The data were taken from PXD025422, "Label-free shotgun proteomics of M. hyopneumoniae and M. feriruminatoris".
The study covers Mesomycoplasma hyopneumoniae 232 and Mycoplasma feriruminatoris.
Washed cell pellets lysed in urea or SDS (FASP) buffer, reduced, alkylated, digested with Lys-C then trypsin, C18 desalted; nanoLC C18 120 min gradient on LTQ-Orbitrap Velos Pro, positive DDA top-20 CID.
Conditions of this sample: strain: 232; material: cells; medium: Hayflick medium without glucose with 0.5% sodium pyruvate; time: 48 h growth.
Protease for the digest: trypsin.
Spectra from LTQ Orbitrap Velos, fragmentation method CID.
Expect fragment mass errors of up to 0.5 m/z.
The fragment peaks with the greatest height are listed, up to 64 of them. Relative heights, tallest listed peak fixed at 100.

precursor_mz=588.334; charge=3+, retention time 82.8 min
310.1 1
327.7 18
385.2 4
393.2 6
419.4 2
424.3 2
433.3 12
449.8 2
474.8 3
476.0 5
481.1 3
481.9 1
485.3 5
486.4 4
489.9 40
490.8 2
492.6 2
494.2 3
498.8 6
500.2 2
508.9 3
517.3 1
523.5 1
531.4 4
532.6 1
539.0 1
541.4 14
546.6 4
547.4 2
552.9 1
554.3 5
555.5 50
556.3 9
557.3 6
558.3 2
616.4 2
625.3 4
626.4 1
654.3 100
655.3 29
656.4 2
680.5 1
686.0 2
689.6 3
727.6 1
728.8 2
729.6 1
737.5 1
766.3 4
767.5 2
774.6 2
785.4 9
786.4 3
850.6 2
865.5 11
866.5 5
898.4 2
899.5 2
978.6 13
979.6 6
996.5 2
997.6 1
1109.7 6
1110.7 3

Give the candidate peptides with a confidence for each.
KNEIAPIVLMPGDPLR [0.99]

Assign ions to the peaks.
385.2 y_3 | 500.2 y_4 | 654.3 y_6 | 785.4 y_7 | 393.2 y_7^2+ | 898.4 y_8 | 485.3 b_4 | 766.3 b_7 | 865.5 b_8 | 433.3 b_8^2+ | 978.6 b_9 | 489.9 b_9^2+ | 1109.7 b_10 | 555.5 b_10^2+ | 625.3 a_6 | 327.7 y_6^2+ or b_6^2+ | 655.3 y_6 iso1 | 767.5 b_7 iso1 | 786.4 y_7 iso1 | 866.5 b_8 iso1 | 979.6 b_9 iso1

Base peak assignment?
At m/z 654.3: y_6, corresponding to the last 6 residues (PGDPLR), charge 1+.